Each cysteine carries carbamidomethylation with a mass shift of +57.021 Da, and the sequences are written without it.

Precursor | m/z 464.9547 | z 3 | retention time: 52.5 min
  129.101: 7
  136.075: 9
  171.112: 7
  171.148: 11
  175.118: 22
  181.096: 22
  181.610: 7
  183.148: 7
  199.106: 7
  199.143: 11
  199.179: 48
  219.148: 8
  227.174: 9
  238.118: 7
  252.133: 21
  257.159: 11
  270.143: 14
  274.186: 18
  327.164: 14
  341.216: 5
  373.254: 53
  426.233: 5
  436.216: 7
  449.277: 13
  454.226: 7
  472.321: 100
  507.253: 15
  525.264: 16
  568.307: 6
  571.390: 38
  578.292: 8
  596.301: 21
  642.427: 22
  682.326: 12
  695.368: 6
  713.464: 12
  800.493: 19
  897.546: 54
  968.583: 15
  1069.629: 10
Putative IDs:
* LLPTAPSAAVVVVR (confidence 0.99)
Theoretical neutral mass: 1391.8500 Da | Error: -5.6 ppm | Cleavages seen: 12 of 13 | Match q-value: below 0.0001 | Precursor neutral mass: 1391.842 Da
Fragment matches: 171.112 int. AV; 171.148 int. VV-CO; 175.118 y1; 181.096 int. PT-H2O; 199.106 int. PT; 199.143 int. VV; 199.179 a2; 227.174 b2; 252.133 int. PTA-H2O; 257.159 y2-NH3; 270.143 int. PTA; 274.186 y2; 327.164 int. APSA; 341.216 int. AAVV; 373.254 y3; 426.233 int. PSAAV; 449.277 y9++; 454.226 int. PTAPS; 472.321 y4; 525.264 int. PTAPSA; 571.390 y5; 642.427 y6; 713.464 y7; 800.493 y8; 897.546 y9; 968.583 y10; 1069.629 y11

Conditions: Proteins were subjected to digestion with trypsin. Tandem mass spectra were obtained on Orbitrap Fusion Lumos by means of HCD fragmentation.